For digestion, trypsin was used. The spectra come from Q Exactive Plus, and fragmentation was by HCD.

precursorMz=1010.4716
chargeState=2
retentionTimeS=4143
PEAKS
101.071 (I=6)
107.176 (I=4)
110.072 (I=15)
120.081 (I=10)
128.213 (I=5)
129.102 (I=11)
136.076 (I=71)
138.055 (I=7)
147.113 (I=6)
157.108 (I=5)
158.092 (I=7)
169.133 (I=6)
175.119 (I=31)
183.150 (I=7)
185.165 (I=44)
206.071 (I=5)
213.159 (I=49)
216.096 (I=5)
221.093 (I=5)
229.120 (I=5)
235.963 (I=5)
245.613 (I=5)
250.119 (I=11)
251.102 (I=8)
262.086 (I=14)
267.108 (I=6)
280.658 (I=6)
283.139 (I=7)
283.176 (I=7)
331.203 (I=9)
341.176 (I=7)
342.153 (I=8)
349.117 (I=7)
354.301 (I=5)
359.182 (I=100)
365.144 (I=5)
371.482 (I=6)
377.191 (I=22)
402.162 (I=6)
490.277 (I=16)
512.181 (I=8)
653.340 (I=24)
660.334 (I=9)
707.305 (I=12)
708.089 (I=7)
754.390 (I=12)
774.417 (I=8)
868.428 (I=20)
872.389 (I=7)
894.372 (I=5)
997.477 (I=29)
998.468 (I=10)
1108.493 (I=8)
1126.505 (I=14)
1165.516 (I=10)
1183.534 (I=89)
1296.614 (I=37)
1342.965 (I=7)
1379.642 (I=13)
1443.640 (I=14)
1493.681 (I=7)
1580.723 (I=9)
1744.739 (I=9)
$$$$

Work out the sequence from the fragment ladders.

The precursor ion (m/z 1010.4716, charge 2+) has a neutral mass of 2018.929 Da.

y-ion series, C-terminus onward, starting at 19.018 (water plus a proton):
y1 175.119: +156.101 = R
y 377.191: +202.072 = a gap (could be A + M, or D + S, in either order)
y 490.277: +113.086 = L/I
y 653.340: +163.063 = Y
y 754.390: +101.050 = T
y 868.428: +114.038 = N
y 997.477: +129.049 = E
y 1126.505: +129.028 = E
y 1183.534: +57.029 = G
y 1296.614: +113.080 = L/I
y 1443.640: +147.026 = M(+15.99)
From the final y ion to the full peptide (MH+): 576.30 = an unassigned stretch

That gives {576.30}M[Oxidation]LGEENTYL{202.072}R; these steps do not settle the rest. Leu and Ile weigh the same, so both are written L.

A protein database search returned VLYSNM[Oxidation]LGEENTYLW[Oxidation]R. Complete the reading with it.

576.30 Da is VLYSN, whose residues add up to 576.291.
202.072 Da is W[Oxidation], whose residues add up to 202.074.
The whole peptide comes to 2018.941 Da, against 2018.929 measured.

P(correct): 90%
What each peak is:
136.076  Imm-Y
157.108  y1-18
158.092  y1-17
175.119  y1
185.165  a2
213.159  b2
216.096  internal NT
251.102  internal YS
262.086  internal NM[Oxidation]
349.117  internal SNM[Oxidation]
359.182  y2-18
365.144  internal YSN
377.191  y2
490.277  y3
512.181  internal YSNM[Oxidation]
653.340  y4
660.334  b6-64
707.305  b6-17
754.390  y5
868.428  y6
997.477  y7
1108.493  y8-18
1126.505  y8
1165.516  y9-18
1183.534  y9
1296.614  y10
1443.640  y11
1580.723  y13-64